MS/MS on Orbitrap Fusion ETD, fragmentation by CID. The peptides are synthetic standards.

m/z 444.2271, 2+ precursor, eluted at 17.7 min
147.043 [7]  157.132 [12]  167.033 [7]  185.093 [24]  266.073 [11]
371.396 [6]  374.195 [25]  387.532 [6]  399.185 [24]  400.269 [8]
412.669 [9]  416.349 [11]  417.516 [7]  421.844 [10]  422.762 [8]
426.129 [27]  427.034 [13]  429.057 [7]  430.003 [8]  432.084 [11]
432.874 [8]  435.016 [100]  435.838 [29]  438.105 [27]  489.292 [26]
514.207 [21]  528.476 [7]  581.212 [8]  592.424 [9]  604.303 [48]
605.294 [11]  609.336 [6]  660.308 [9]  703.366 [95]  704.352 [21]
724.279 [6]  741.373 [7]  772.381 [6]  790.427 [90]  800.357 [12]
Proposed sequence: PSVDDNLK
Match confidence: 0.50
Alternatives: PSVDDNIK (0.50)
The I/L forms fit the peaks equally well.
Assignments for the leading candidate:
703.366: y6
604.303: y5
185.093: b2
399.185: b4
514.207: b5
772.381: y7-H2O